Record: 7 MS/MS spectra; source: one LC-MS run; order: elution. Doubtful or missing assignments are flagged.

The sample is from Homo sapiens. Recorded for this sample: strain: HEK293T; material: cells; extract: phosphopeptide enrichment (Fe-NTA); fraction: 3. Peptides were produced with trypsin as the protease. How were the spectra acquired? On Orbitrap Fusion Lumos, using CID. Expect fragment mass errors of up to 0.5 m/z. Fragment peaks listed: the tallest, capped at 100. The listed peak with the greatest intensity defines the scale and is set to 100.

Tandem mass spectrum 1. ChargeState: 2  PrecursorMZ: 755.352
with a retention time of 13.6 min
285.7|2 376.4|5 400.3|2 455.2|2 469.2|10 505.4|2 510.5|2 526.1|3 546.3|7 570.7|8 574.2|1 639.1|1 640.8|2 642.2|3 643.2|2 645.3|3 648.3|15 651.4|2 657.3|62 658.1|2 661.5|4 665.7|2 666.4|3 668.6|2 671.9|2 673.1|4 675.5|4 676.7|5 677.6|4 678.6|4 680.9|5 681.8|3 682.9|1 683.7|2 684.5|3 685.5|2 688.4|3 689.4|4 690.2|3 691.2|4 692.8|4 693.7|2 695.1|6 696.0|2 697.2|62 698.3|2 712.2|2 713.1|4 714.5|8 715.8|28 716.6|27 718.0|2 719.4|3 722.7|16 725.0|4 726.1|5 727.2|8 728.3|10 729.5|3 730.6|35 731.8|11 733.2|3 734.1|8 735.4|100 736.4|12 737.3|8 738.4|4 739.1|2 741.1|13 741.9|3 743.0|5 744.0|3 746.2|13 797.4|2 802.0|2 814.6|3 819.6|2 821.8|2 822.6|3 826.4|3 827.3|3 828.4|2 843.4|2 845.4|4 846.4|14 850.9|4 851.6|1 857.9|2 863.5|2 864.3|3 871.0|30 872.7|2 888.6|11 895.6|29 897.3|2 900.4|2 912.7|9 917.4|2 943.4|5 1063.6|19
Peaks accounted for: y1 +K(tmt) = 376.4; y2 +E = 505.4; y5 +SSS(ph) = 846.4; y6 +P = 943.4; y4-H3PO4 = 661.5; y6-H3PO4 = 845.4; b3-H3PO4 = 469.2; p-H2O²⁺ = 746.2
Candidate peptides:
- (tmt)-AVS(ph)PSSS(ph)EK(tmt) (confidence 50%)
- (tmt)-AVS(ph)PSS(ph)SEK(tmt) (confidence 30%)
- (tmt)-AVS(ph)PS(ph)SSEK(tmt) (confidence 10%)
These differ only in where the modification sits.
Taxon: Homo sapiens

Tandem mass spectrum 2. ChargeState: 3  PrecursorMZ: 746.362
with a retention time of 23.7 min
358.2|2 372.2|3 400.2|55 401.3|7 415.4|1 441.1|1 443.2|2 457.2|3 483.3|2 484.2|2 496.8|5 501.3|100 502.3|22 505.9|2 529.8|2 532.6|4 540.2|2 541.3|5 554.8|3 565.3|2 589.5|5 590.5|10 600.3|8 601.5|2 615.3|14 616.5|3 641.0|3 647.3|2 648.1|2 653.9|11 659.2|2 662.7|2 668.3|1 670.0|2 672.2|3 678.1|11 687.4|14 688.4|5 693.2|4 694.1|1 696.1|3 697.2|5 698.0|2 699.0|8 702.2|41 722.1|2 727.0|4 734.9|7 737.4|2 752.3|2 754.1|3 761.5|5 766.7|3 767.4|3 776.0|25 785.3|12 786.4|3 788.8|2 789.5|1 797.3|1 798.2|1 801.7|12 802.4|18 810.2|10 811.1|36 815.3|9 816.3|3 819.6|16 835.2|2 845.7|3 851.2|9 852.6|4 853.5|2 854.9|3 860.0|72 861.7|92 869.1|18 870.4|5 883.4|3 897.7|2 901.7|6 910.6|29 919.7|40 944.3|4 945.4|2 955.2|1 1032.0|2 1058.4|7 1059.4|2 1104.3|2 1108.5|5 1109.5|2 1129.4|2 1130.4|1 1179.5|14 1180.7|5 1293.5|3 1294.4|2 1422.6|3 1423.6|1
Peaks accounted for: y3 +PQR = 400.2; y4 +T = 501.3; y5 +V = 600.3; y6 +S = 687.4; y7 +Q = 815.3; y10²⁺ +ANE = 565.3; y12²⁺ +PQ = 678.1; y13²⁺ +S(ph) = 761.5; b4 = 615.3; b6 +TS(ph) = 883.4; b8 +PQ = 1108.5; b9 +A = 1179.5; b9²⁺ = 590.5; b10 +N = 1293.5; b11 +E = 1422.6; b12²⁺ +Q = 776.0; b14²⁺ +SV = 869.1; b15²⁺ +T = 919.7; b6-H3PO4 = 785.3; b9-H3PO4²⁺ = 541.3; b12-H3PO4²⁺ = 727.0; b15-H3PO4²⁺ = 870.4; b15-H2O²⁺ = 910.6; b13²⁺ or y15-H3PO4²⁺ = 819.6; y3 iso1 = 401.3; y5 iso1 = 601.5; b4 iso1 = 616.5; b6-H3PO4 iso1 = 786.4; y7 iso1 = 816.3; b8 iso1 = 1109.5; b9 iso1 = 1180.7; b10 iso1 = 1294.4
Candidate peptides:
- (tmt)-QGSITS(ph)PQANEQSVTPQR (confidence 90%)
- (tmt)-QGSIT(ph)SPQANEQSVTPQR (confidence 5%)
These differ only in where the modification sits.
Modified residues: a TMT 6/10/11-plex tag on the N-terminus and phosphorylation on S6 | Taxon: Homo sapiens

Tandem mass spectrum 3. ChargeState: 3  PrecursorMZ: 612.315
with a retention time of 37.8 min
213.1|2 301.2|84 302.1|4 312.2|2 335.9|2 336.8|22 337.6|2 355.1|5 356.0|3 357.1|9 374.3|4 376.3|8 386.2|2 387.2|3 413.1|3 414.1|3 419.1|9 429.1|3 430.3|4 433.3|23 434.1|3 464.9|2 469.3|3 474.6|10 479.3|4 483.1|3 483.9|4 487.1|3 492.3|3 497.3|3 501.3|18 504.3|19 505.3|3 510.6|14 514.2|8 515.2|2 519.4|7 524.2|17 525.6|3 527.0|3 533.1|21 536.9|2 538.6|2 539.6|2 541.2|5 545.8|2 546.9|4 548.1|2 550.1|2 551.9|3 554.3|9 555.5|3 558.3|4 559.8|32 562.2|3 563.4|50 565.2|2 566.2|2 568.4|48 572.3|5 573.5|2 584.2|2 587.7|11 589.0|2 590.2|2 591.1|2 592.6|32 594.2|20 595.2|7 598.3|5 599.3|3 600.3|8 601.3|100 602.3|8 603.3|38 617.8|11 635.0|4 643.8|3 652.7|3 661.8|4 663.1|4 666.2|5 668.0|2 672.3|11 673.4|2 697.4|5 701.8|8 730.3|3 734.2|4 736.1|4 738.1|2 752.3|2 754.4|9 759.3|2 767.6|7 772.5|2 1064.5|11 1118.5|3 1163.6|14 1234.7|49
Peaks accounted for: y1 +K(tmt) = 376.3; y2 +G = 433.3; y3 +A = 504.3; y4 +P = 601.3; y5 +A = 672.3; y5²⁺ = 336.8; y8²⁺ +PDV = 492.3; b1 +(tmt)-A = 301.2; b2 +E = 430.3; b3 +A = 501.3; b4 +P = 598.3; b8 = 1064.5; b9 +V = 1163.6; b10 +A = 1234.7; b8²⁺ or b9-H3PO4²⁺ = 533.1; b10²⁺ or b11-H3PO4²⁺ = 617.8; b6-H3PO4 or y6-NH3 = 754.4; y2 iso1 = 434.1; y3 iso1 = 505.3; y4 iso1 = 602.3; y5 iso1 = 673.4
Candidate peptides:
- (tmt)-AEAPSS(ph)PDVAPAGK(tmt) (confidence 90%)
- (tmt)-AEAPS(ph)SPDVAPAGK(tmt) (confidence 10%)
These differ only in where the modification sits.
Modified residues: a TMT 6/10/11-plex tag on the N-terminus, phosphorylation on S6 and a TMT 6/10/11-plex tag on K14 | Taxon: Homo sapiens

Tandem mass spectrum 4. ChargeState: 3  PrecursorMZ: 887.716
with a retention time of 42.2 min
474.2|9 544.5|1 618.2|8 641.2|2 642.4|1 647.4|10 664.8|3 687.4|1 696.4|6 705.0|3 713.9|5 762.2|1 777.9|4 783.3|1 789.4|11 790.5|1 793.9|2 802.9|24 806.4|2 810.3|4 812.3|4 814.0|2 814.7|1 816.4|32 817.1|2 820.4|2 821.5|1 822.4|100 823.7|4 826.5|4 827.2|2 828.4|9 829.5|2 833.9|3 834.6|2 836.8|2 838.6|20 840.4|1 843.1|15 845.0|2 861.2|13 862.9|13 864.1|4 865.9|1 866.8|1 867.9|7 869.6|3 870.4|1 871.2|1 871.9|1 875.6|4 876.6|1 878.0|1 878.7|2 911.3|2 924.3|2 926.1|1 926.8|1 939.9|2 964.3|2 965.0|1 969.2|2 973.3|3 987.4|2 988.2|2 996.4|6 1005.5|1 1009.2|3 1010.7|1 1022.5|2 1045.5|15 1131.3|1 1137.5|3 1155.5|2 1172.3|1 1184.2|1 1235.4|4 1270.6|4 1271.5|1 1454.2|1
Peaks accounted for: y4 = 474.2; y5 +S(ph) = 641.2; y9 = 1009.2; y11 +PE = 1235.4; y12²⁺ +R = 696.4; b8 = 1155.5; b9 +D = 1270.6; b13²⁺ = 875.6; b14²⁺ +E = 939.9; y9-H3PO4 = 911.3; y15-H3PO4²⁺ = 802.9; y15-H2O²⁺ = 843.1; b6-H3PO4 = 861.2; b10-H3PO4²⁺ = 664.8; b12-H3PO4²⁺ = 777.9; b13-H3PO4²⁺ = 826.5; b17-H3PO4²⁺ = 1045.5; b3 or y11²⁺ = 618.2; b9 iso1 = 1271.5
Candidate peptides:
- (tmt)-SWDSSS(ph)PVDRPEPEAAS(ph)PTTR (confidence 55%)
- (tmt)-SWDS(ph)SSPVDRPEPEAAS(ph)PTTR (confidence 25%)
- (tmt)-SWDSS(ph)SPVDRPEPEAAS(ph)PTTR (confidence 20%)
These differ only in where the modification sits.
Taxon: Homo sapiens

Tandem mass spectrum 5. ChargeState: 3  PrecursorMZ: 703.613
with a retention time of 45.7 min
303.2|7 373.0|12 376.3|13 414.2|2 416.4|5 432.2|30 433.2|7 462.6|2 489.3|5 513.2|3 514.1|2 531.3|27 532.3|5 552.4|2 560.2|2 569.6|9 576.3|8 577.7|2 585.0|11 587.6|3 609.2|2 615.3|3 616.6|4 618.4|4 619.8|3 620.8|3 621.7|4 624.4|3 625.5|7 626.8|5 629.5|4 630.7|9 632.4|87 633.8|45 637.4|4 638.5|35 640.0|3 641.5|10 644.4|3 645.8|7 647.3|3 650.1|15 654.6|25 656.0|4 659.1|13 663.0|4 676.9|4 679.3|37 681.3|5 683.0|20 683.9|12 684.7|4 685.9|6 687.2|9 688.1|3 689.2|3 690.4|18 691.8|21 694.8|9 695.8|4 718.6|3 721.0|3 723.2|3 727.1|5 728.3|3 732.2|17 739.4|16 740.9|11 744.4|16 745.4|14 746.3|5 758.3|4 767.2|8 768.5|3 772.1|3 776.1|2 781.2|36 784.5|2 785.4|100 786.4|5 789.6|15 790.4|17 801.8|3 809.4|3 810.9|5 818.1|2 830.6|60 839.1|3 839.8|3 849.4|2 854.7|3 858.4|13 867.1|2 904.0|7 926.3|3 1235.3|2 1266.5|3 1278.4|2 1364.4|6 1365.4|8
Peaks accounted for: y2 +QR = 303.2; y3 +E = 432.2; y4 +V = 531.3; y5 +T = 632.4; b3 +(tmt)-YYS(ph) = 723.2; b7 = 1235.3; b8 +E = 1364.4; b8²⁺ = 683.0; b9²⁺ +L = 739.4; y3-H2O = 414.2; b3-H3PO4 = 625.5; b7-H3PO4²⁺ = 569.6; b8-H3PO4 = 1266.5; b8-H3PO4²⁺ = 633.8; b9-H3PO4²⁺ = 690.4; b10-H3PO4²⁺ = 740.9; b10-H2O²⁺ = 781.2; b11-H2O²⁺ = 830.6; y3 iso1 = 433.2; y4 iso1 = 532.3
Candidate peptides:
- (tmt)-YYS(ph)DS(ph)DDELTVEQR (confidence 60%)
- (tmt)-Y(ph)YSDS(ph)DDELTVEQR (confidence 20%)
- (tmt)-YY(ph)SDS(ph)DDELTVEQR (confidence 15%)
These differ only in where the modification sits.
Taxon: Homo sapiens

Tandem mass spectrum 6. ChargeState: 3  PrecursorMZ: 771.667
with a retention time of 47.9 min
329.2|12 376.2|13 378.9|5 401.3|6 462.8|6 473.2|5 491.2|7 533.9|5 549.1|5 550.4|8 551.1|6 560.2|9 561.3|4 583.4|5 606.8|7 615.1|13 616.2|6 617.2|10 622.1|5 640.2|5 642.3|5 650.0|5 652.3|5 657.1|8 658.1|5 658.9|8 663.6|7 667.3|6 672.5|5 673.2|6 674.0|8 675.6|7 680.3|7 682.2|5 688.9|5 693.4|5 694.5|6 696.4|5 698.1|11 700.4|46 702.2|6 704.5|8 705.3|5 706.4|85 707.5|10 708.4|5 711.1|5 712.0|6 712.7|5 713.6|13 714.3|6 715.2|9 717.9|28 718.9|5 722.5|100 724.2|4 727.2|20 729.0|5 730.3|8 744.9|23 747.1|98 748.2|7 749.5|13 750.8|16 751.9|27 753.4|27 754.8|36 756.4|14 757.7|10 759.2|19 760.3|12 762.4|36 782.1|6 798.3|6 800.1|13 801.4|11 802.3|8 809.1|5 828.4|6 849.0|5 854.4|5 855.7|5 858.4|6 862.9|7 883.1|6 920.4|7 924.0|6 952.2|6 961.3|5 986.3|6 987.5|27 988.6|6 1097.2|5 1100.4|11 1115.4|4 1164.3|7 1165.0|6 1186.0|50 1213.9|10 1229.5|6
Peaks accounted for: y1 +K(tmt) = 376.2; y2 +D = 491.2; y4 +GS(ph) = 715.2; b5 = 730.3; b6 +A = 801.4; b7 +G = 858.4; b8 +E = 987.5; b9 +L = 1100.4; b10 +E = 1229.5; b12²⁺ +S(ph)D = 756.4; b13²⁺ +S = 800.1; y3-H3PO4 = 560.2; y4-H3PO4 = 617.2; y7-H3PO4 = 986.3; y8-H3PO4 = 1115.4; b13-H3PO4²⁺ = 750.8; b10²⁺ or y9-H3PO4²⁺ = 615.1; y3-H3PO4 iso1 = 561.3; b8 iso1 = 988.6
Candidate peptides:
- (tmt)-DGLTNAGELES(ph)DSGS(ph)DK(tmt) (confidence 50%)
- (tmt)-DGLTNAGELESDS(ph)GS(ph)DK(tmt) (confidence 50%)
These differ only in where the modification sits.
Taxon: Homo sapiens

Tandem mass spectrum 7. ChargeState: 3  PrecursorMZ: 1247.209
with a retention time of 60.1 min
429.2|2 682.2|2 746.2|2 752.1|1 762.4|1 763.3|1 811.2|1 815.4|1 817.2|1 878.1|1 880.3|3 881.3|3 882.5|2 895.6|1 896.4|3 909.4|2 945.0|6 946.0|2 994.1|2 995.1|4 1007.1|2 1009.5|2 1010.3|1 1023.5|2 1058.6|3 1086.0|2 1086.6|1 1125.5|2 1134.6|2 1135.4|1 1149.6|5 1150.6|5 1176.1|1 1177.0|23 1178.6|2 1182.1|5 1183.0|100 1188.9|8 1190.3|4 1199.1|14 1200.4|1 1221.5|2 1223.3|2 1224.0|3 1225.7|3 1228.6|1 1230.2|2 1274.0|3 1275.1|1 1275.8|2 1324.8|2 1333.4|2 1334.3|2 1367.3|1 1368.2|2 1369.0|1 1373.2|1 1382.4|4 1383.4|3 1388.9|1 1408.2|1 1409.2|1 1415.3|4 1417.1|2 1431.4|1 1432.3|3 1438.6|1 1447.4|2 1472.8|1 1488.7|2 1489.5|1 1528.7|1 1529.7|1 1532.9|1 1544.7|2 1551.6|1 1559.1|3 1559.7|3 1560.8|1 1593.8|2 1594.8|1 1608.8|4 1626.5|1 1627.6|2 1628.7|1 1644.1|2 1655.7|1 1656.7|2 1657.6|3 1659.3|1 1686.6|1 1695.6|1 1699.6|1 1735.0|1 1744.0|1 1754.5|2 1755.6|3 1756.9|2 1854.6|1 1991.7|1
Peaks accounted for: b18²⁺ = 994.1; y19-H3PO4²⁺ = 1007.1
Candidate peptides:
- (tmt)-QAPGVGAVGGGS(ph)PEREEVGAGYNS(ph)EDEYEAAAAR (confidence 85%)
Modified residues: a TMT 6/10/11-plex tag on the N-terminus, phosphorylation on S12 and phosphorylation on S24 | Taxon: Homo sapiens